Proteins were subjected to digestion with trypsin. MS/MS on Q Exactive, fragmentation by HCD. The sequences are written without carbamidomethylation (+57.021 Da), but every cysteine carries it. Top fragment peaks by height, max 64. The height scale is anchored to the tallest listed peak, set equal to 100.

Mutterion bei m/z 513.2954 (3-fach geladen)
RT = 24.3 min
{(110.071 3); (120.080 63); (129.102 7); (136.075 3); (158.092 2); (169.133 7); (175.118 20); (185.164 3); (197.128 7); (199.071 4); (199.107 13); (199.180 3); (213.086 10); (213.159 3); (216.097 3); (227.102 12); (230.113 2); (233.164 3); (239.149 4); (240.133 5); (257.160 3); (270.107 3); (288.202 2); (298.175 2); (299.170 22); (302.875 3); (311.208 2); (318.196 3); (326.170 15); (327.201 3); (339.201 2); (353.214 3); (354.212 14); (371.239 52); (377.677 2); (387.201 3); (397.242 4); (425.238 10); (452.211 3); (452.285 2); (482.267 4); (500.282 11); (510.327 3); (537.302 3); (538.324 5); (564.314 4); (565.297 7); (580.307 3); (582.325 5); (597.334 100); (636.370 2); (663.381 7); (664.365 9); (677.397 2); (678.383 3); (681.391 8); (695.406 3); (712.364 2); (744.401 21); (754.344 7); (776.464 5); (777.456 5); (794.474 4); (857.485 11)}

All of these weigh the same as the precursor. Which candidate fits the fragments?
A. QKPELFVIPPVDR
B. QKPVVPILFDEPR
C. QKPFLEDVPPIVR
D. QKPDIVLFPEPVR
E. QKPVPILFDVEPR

D
b and y ions with a match: 3 for A, 3 for B, 3 for C, 12 for D and 4 for E.

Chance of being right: 0.99
Ion assignments: 120.080 b2-H2O²⁺, 158.092 y1-NH3, 169.133 int(PV-CO), 175.118 y1, 185.164 int(IV-CO), 197.128 int(PV), 199.107 int(PE-CO), 213.086 int(PD), 213.159 int(IV), 227.102 int(PE), 239.149 b2-H2O, 240.133 b2-NH3, 257.160 b2, 299.170 y5²⁺, 326.170 int(PDI), 354.212 b3, 371.239 y3, 425.238 int(PDIV), 452.211 b4-NH3, 482.267 y4-H2O, 500.282 y4, 538.324 int(PDIVL), 564.314 b5-H2O, 565.297 b5-NH3, 580.307 y5-NH3, 582.325 b5, 597.334 y5, 663.381 b6-H2O, 664.365 b6-NH3, 681.391 b6, 744.401 y6, 776.464 b7-H2O, 794.474 b7, 857.485 y7